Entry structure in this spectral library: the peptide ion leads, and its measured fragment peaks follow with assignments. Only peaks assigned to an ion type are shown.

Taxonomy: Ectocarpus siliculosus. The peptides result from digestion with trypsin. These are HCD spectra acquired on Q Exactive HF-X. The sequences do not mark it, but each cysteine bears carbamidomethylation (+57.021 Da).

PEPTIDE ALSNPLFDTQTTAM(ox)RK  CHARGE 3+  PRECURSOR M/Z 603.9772
    129.1027/8% (y1-18)
    147.1134/4% (y1)
    157.1338/100% (a2)
    174.0882/4% (int SN-28)
    183.1496/28% (int PL-28)
    185.1288/45% (b2)
    202.0825/20% (int SN)
    211.1444/23% (int PL)
    254.1499/9% (b3-18)
    272.1615/8% (b3)
    299.1355/10% (int SNP)
    303.2149/4% (y2)
    325.1888/5% (int NPL)
    358.2122/7% (int PLF)
    368.1947/7% (b4-18)
    412.2206/7% (int LSNP)
    473.2396/18% (int PLFD)
    476.7483/7% (y8^2+)
    521.2854/6% (y4)
    534.2603/6% (y9^2+)
    575.7973/5% (y10-64^2+)
    599.2903/4% (y10-17^2+)
    607.7958/30% (y10^2+)
    622.3336/11% (y5)
    659.3827/8% (y6-64)
    664.3383/14% (y11^2+)
    680.8662/30% (y12-64^2+)
    703.8563/11% (y12-18^2+)
    712.8644/83% (y12^2+)
    723.3823/18% (y6)
    737.8903/4% (y13-64^2+)
    769.8854/7% (y13^2+)
    770.3867/10% (y13^2+ 13C)
    781.4071/10% (y14-64^2+)
    804.8862/4% (y14-17^2+)
    813.4038/18% (y14^2+)
    851.4414/7% (y7)
    888.4845/8% (y8-64)
    952.4857/13% (y8)
    1003.5167/10% (y9-64)
    1067.5154/17% (y9)
    1150.5869/13% (y10-64)
    1214.5868/21% (y10)
    1327.6575/4% (y11)
Confidence: 99%